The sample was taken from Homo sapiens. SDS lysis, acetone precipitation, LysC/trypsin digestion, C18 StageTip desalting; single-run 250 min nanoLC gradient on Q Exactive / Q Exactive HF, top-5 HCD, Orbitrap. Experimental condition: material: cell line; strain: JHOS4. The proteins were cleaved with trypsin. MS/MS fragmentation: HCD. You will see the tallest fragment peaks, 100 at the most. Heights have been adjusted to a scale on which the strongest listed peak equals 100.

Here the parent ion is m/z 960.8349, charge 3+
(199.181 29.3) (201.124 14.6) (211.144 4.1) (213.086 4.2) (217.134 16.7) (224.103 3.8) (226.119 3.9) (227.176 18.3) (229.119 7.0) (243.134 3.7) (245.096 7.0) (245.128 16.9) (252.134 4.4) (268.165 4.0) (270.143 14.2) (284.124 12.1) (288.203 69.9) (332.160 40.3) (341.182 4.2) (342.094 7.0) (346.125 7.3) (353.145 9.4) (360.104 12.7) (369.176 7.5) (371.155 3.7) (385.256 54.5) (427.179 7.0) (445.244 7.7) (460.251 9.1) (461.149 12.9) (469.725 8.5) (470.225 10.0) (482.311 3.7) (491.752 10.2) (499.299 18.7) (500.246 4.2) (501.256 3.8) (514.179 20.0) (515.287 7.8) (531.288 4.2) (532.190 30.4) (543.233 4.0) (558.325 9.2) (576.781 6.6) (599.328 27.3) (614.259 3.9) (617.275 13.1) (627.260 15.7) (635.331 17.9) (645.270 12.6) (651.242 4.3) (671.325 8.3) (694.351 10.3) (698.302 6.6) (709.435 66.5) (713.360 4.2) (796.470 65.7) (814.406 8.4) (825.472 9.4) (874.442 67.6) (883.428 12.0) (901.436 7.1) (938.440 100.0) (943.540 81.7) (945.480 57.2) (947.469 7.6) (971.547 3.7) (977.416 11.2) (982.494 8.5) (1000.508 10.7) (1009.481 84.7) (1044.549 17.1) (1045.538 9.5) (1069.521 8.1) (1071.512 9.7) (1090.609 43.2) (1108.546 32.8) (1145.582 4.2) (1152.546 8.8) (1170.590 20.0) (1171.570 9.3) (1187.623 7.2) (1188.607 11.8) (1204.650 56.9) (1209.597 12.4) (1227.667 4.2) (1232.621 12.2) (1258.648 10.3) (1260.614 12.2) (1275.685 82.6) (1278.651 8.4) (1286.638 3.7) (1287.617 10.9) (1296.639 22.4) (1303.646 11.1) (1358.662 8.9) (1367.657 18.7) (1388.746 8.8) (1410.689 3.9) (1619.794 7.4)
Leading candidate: LIPFSPAVNTSVSTVASTVAPM(ox)YAGDLR
Conf.: 0.90
Theoretical neutral mass: 2879.4739 Da; Mass error: +3.1 ppm; Explained intensity: 37%; Cleavages seen: 12 of 27; Protein: Supervillin (SVIL, O95425); Species: Homo sapiens; Neutral mass: 2879.483 Da
Fragment ions: 288.203 [y2 +LR]; 460.251 [y4 +GD]; 531.288 [y5 +A]; 694.351 [y6 +Y]; 938.440 [y8 +PM(ox)]; 469.725 [y8 2+]; 1009.481 [y9 +A]; 1108.546 [y10 +V]; 1209.597 [y11 +T]; 1296.639 [y12 +S]; 1367.657 [y13 +A]; 227.176 [b2 +LI]; 558.325 [b5 +PFS]; 874.442 [y8-CH4SO]; 945.480 [y9-CH4SO]; 1044.549 [y10-CH4SO]; 1232.621 [y12-CH4SO]; 1069.521 [y21-NH3 2+]; 199.181 [a2]; 268.165 [internal-PAV]; 332.160 [internal-PFS]; 445.244 [internal-IPFS]; 651.242 [internal-PM(ox)YAGD]; 470.225 [y8 2+ iso1]